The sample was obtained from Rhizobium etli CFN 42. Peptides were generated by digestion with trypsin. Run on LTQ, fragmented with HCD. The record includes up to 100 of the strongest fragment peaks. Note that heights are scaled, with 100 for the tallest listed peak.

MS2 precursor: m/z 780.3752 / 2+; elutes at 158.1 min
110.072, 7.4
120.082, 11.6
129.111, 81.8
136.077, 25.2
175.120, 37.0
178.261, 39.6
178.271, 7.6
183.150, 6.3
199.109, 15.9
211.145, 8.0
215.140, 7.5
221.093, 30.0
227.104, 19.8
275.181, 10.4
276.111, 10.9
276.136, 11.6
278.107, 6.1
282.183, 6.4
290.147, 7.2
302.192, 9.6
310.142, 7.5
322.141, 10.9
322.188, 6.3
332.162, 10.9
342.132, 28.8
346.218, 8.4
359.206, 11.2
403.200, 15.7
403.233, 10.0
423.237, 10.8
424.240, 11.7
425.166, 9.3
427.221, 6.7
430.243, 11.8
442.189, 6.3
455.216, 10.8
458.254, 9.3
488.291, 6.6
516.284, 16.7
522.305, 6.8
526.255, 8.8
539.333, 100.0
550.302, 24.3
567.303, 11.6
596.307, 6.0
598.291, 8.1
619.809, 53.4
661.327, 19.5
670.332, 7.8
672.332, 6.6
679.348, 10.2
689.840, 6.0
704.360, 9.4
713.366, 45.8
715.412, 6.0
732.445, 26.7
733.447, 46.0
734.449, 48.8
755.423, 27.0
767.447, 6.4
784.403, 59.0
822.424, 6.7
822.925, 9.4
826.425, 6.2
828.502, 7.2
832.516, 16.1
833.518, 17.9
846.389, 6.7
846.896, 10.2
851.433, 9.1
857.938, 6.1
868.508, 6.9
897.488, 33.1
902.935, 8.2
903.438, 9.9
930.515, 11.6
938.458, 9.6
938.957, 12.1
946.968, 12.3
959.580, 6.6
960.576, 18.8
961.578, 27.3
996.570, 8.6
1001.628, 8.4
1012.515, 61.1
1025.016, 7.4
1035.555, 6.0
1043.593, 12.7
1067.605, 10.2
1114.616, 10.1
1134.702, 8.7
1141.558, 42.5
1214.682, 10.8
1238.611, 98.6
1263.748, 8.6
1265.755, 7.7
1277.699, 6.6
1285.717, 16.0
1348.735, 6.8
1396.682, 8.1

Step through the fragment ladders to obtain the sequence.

The precursor m/z of 780.3752 at charge 2+ translates to a neutral mass of 1558.736 Da.

y series, reading in from the C-terminus, initial value water plus a proton (19.018):
y1 175.120: +156.102 = R
y2 290.147: +115.027 = D
y3 403.233: +113.086 = L/I
y4 550.302: +147.069 = F
y5 713.366: +163.064 = Y
y6 784.403: +71.037 = A
y7 897.488: +113.085 = L/I
y8 1012.515: +115.027 = D
y9 1141.558: +129.043 = E
y10 1238.611: +97.053 = P
y12 1396.682: +158.071 = possibly A + S, or G + T
Remainder from the last y ion to MH+: 163.06 = Y

b ladder (N-terminus first), start = proton (1.007):
b2 221.093: +220.086 = possibly G + Y
b3 322.141: +101.048 = T

The complement of y 1396.682 lies 57.02 from b 221.093: G

It matches YGTPEDLAYFIDR, which is 1558.730 Da by calculation. Note that the steps do not separate L from I.

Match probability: 99%
Explained peaks:
- y(1), 175.120
- y(2), 290.147
- y(3), 403.233
- y(4), 550.302
- y(5), 713.366
- y(6), 784.403
- y(7), 897.488
- y(8), 1012.515
- y(9), 1141.558
- y(10), 1238.611
- y(10) 2+, 619.809
- y(11) 2+, 670.332
- y(12), 1396.682
- b(2), 221.093
- b(3), 322.141
- y(11)-H2O 2+, 661.327
- y(12)-H2O 2+, 689.840
- int. PED, 342.132
- int. PEDL, 455.216
- int. PEDLA, 526.255
- imm. F, 120.082
- imm. Y, 136.077
Likely also present: IPAYALYIDPPLGR, charge 2, m/z 779.94; its peaks: b(2) 211.145, b(3) 282.183, b(5) 516.284, y(5) 539.333, y(7) 767.447, y(8) 930.515, y(9) 1043.593, y(11) 1277.699, y(12) 1348.735